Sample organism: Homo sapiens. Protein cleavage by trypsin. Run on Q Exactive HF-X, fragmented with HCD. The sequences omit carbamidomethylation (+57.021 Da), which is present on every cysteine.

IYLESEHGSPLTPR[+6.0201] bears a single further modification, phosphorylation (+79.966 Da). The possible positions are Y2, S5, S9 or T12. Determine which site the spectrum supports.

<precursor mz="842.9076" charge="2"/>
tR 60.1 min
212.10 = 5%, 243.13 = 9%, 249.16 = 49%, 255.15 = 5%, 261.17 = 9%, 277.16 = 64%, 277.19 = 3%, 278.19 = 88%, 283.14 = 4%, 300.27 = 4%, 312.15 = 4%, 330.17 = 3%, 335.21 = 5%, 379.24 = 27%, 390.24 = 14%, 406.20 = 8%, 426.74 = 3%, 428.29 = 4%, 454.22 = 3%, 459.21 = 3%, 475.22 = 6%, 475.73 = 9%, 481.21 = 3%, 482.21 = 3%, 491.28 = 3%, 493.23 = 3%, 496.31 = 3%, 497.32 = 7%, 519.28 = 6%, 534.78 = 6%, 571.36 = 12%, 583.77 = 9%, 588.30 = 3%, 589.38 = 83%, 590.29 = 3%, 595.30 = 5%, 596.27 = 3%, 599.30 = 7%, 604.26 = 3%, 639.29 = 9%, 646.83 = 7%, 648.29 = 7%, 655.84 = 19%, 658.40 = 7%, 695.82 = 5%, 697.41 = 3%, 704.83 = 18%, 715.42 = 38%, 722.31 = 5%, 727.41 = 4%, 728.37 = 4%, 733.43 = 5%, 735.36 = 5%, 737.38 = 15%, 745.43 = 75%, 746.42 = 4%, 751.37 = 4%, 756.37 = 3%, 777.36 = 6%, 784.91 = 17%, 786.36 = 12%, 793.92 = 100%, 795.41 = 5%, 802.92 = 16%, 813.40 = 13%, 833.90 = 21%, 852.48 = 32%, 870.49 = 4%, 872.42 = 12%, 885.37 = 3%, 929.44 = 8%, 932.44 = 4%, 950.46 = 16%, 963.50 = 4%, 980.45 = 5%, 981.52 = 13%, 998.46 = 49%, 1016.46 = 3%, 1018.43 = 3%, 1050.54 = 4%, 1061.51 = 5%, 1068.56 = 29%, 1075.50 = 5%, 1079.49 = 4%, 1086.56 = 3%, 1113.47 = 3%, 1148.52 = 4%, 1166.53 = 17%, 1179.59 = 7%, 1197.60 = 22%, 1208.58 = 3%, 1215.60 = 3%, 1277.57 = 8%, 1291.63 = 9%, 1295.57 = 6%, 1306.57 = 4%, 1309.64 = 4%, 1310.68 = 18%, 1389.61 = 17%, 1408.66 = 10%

The modification is located at S9, i.e. IYLESEHGS[+79.9663]PLTPR[+6.0201]. Modification at S9 explains y3 at 379.24, y5 at 589.38 and b11 at 1306.57; modification at T12 does not. y7 at 813.40, b7 at 872.42 and y8 at 950.46 can be matched with the modification on S9, but not with it on S5. A fit to b2 at 277.16, y12^2 at 704.83 and y10 at 1166.53 is obtained with S9 and not with Y2.

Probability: 0.99
Annotation: 793.92 = prec-H3PO4^2 | 278.19 = y2 | 589.38 = y5 | 277.16 = b2 | 249.16 = a2 | 998.46 = b9-H3PO4 | 715.42 = y7-H3PO4 | 852.48 = y8-H3PO4 | 1068.56 = y10-H3PO4 | 379.24 = y3 | 1197.60 = y11-H3PO4 | 833.90 = prec-H2O^2 | 655.84 = y12-H3PO4^2 | 704.83 = y12^2 | 1310.68 = y12-H3PO4 | 1389.61 = b12-H2O | 1166.53 = y10 | 950.46 = y8 | 737.38 = y13-H3PO4^2 | 390.24 = b3 | 813.40 = y7 | 981.52 = y9-H3PO4 | 571.36 = y5-H2O | 872.42 = b7 | 786.36 = y13^2 | 1408.66 = y12 | 475.73 = y8^2 | 583.77 = y10^2 | 243.13 = internal-LE | 261.17 = y2-NH3 | 639.29 = y11-H2O^2 | 406.20 = internal-YLE | 1277.57 = y11-H2O | 929.44 = b8 | 648.29 = y11^2 | 599.30 = y11-H3PO4^2 | 658.40 = y6-H3PO4 | 1295.57 = y11 | 519.28 = b4 | 534.78 = y10-H3PO4^2 | 777.36 = y13-H2O^2 | 695.82 = y12-H2O^2 | 735.36 = b6 | 1306.57 = b11 | 1079.49 = y9 | 312.15 = internal-LES-H2O | 1309.64 = b12-H3PO4 | 1148.52 = y10-H2O | 932.44 = y8-H2O | 330.17 = internal-LES | 588.30 = b5-H2O | 426.74 = y8-H3PO4^2 | 493.23 = internal-YLES | 756.37 = y6 | 459.21 = internal-LESE